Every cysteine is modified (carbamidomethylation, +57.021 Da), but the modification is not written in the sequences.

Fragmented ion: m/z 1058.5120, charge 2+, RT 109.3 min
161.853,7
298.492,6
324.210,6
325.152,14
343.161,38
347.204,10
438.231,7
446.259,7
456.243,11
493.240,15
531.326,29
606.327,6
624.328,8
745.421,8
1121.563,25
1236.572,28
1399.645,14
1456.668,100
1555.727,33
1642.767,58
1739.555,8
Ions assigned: y3 (347.204) | y5 (531.326) | y7 (745.421) | y10 (1121.563) | y11 (1236.572) | y12 (1399.645) | y13 (1456.668) | y14 (1555.727) | y15 (1642.767) | b4-H2O (343.161) | b5-H2O (456.243)
Putative peptide: ATSTISVGYDNFDVDALTAR
ID confidence: high, 90%
Modifications: none; Chemical formula: C91H142N24O34; Error: -1.2 ppm; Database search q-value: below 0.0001; Species: Escherichia coli; Neutral mass: 2115.009 Da; Order not shown by the fragments: A1-I5, N11-D13, V14-D15, A16-L17, T18-R20

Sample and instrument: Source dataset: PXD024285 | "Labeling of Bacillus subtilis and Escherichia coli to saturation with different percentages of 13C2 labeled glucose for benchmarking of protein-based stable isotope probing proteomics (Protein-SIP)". Species listed for the study: Escherichia coli and Bacillus subtilis subsp. subtilis 6051-HGW. The sample: strain: K12; material: cells; medium: M9 minimal medium with glucose; treatment: glucose-2-13C labeling; dose: 0% 13C2 glucose (natural abundance). Proteolysis was carried out with trypsin. Note that the data were acquired on Q Exactive Plus with HCD fragmentation.